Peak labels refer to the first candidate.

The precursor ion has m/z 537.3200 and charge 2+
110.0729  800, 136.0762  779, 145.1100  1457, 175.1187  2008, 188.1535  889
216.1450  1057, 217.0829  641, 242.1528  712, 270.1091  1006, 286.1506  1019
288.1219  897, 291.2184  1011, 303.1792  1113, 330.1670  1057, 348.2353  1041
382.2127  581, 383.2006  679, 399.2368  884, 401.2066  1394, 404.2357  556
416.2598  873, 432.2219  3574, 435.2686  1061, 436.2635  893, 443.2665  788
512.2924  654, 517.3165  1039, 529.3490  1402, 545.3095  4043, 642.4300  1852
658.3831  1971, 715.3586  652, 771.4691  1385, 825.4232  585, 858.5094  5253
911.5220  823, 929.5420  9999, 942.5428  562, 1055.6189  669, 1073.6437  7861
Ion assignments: [(145.1100, "whole tag"), (175.1187, "y1"), (188.1535, "a1"), (216.1450, "b1"), (217.0829, "int(SE)"), (286.1506, "y2-NH3"), (303.1792, "b2"), (330.1670, "int(SEL)"), (399.2368, "y3-NH3"), (416.2598, "y3"), (432.2219, "b3"), (529.3490, "y4"), (545.3095, "b4"), (642.4300, "y5"), (658.3831, "b5"), (771.4691, "b6"), (858.5094, "y7"), (1073.6437, "p")]
Best match: [iTRAQ4plex]-ASELLLQR - 99%
Modified residues: an iTRAQ 4-plex tag on the N-terminus; Formula: C44[13C]3H84N13[15N]O14; Calculated monoisotopic mass: 1072.6362 Da; Share of listed intensity explained: 59%; Bond coverage: 7 of 7; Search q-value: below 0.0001; Neutral mass: 1072.625 Da; Stretches of unproven order: none

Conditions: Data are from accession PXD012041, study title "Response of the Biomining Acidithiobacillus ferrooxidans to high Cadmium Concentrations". Sample source (organism): Acidithiobacillus ferrooxidans ATCC 53993. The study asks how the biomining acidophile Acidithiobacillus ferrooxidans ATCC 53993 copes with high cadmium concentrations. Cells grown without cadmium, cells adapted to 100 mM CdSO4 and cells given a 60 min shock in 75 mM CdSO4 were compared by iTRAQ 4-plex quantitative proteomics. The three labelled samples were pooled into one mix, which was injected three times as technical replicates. Sample conditions: strain: ATCC 53993; material: cells; itraq mix: control (114), adapted to 100 mM CdSO4 (115), 60 min shock in 75 mM CdSO4 (116). The proteins underwent trypsin digestion. For these measurements the instrument was TripleTOF 5600.